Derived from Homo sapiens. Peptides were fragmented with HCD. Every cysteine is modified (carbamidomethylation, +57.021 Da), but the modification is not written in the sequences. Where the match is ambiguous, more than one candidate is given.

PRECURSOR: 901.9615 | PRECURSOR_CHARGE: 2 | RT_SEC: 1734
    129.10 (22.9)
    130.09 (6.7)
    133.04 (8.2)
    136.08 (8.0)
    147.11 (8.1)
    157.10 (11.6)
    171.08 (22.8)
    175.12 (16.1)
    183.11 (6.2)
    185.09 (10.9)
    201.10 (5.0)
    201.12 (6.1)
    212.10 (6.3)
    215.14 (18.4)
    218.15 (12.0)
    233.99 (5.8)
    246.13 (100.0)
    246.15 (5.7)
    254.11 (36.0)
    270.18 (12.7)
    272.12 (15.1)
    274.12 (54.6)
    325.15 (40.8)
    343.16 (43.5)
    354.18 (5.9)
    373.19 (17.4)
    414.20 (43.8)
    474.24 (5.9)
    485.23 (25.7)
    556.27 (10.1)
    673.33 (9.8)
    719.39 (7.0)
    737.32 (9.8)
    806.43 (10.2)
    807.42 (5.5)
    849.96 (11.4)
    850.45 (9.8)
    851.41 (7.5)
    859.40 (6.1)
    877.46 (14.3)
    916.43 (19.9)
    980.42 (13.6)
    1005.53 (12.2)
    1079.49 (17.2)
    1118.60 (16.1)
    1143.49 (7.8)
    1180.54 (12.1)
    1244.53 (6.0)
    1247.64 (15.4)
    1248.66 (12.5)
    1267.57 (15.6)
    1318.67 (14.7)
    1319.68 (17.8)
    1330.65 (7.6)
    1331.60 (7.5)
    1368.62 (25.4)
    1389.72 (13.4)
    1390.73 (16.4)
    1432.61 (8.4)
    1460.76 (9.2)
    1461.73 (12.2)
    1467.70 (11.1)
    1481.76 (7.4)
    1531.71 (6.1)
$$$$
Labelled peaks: 215.14 = y2 +PV, 877.46 = y9, 1005.53 = y10 +Q, 1118.60 = y11 +L, 1247.64 = y12 +E, 1389.72 = y14 +AA, 1460.76 = y15 +A, 185.09 = b2 +(ac)-AA, 272.12 = b3 +S, 343.16 = b4 +A, 414.20 = b5 +A, 485.23 = b6 +A, 556.27 = b7 +A, 254.11 = b3-H2O, 325.15 = b4-H2O, 157.10 = a2, 212.10 = int GGP, 1390.73 = y14 13C
Potential peptides: {"(ac)-AASAAAAELQASGGPRHPV": 0.99}
Modifications: acetylation on the N-terminus; Theoretical neutral mass: 1801.9071 Da; Bonds covered: 10 of 18; From protein: GPN-loop GTPase 1 (GPN1, Q9HCN4); Residues: 2-20; Organism: Homo sapiens; Measured neutral mass: 1801.908 Da; Order not shown by the fragments: A1-A2, A11-H17, P18-V19